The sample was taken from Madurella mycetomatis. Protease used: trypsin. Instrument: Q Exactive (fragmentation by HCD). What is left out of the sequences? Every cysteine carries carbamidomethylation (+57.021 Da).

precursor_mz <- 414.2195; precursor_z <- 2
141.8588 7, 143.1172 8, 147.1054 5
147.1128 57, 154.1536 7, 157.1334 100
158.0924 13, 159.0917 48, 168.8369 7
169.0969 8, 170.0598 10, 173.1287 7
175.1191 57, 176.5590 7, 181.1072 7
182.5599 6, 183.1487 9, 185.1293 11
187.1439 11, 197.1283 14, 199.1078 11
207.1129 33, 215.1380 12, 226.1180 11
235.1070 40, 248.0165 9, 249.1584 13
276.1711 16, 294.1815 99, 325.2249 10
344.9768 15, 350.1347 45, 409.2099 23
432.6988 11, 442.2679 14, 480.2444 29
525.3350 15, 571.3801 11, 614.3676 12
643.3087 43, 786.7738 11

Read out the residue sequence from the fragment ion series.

The precursor is at m/z 414.2195, its charge is 2+, and its neutral mass is 826.424 Da.

y ladder as read from the C-terminus, with water plus a proton (19.018) as the base:
y1 147.1128: +128.0950 = K
y2 294.1815: +147.0687 = F
y3 409.2099: +115.0284 = D
y4 480.2444: +71.0345 = A
y5 643.3087: +163.0643 = Y
Gap between the last y ion and the whole peptide (MH+): 184.12 = tentatively A + L/I, order unknown

That gives [gap 184.12]YADFK; these steps do not settle the rest.

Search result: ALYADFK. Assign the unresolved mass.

184.12 Da is AL, whose residues add up to 184.121.
Total: 826.423 Da calculated, 826.424 Da from the precursor.

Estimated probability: 99%
Annotation: {"157.1334": "a2", "294.1815": "y2", "147.1128": "y1", "350.1347": "internal YAD", "643.3087": "y5", "235.1070": "internal YA", "207.1129": "internal YA-28", "480.2444": "y4", "409.2099": "y3", "276.1711": "y2-18", "185.1293": "b2"}